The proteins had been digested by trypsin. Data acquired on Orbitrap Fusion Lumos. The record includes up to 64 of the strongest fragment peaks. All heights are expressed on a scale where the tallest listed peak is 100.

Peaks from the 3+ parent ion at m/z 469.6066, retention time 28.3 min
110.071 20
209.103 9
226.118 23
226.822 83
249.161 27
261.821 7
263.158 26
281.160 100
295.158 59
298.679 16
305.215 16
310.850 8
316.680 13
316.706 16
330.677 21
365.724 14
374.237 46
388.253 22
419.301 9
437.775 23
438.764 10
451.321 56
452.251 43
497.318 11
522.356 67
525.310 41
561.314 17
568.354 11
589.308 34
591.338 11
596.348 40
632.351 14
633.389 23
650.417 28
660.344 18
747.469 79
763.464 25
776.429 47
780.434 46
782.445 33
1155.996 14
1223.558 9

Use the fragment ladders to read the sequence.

For precursor m/z 469.6066 and charge 3+: neutral mass 1405.798 Da.

y ladder, starting at 19.018 for water plus a proton, read from the C-terminus:
y1 451.321: +432.303 = K(+304.21)
y2 522.356: +71.035 = A
y3 650.417: +128.061 = Q
y4 747.469: +97.052 = P
Subtract the last y ion from the whole peptide (MH+): 659.34 = a gap that this step does not resolve

b series, read from the N-terminus, beginning at a proton (1.007):
b1 452.251: +451.244 = M(+15.99) with the terminal +304.21
b2 589.308: +137.057 = H
b3 660.344: +71.036 = A

Match: (tmtpro)-M(ox)HAPQAK(tmtpro), calculated mass 1405.800 Da.

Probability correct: 0.99
Ions assigned: 110.071 Imm-H, 209.103 internal HA, 226.118 internal PQ, 295.158 b2^2, 305.215 intact tag, 330.677 b3^2, 365.724 y4-NH3^2, 374.237 y4^2, 451.321 y1, 452.251 b1, 522.356 y2, 525.310 b2-CH4SO, 561.314 a2, 589.308 b2, 596.348 b3-CH4SO, 632.351 a3, 633.389 y3-NH3, 650.417 y3, 660.344 b3, 747.469 y4